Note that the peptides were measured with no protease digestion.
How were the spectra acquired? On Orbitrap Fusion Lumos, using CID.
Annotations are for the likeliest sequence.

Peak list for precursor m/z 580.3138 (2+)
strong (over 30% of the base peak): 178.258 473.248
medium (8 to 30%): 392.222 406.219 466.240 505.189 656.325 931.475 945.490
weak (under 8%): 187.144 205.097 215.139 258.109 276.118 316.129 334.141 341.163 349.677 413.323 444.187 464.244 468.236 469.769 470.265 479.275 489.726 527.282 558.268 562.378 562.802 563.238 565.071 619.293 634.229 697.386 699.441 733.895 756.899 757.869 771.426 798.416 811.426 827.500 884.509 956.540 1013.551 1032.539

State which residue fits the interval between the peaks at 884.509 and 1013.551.
Gap: 129.042 | Match: glutamate (E) | Residue mass: 129.043

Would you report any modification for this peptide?
No modifications to list.

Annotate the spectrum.
276.118 is y2 | 619.293 is y5 | 945.490 is y8 | 473.248 is y8++ | 215.139 is b2 | 771.426 is b7 | 884.509 is b8 | 1013.551 is b9 | 258.109 is y2-H2O | 464.244 is y8-H2O++ | 187.144 is a2

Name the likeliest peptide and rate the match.
* TLPTKETIEQ (fairly confident, 95%)
Another precursor seems to contribute: KTKEVIQEW, 2+, precursor 580.82. Ions: 205.097 is y1 | 334.141 is y2 | 699.441 is b6 | 827.500 is b7 | 956.540 is b8 | 1032.539 is y8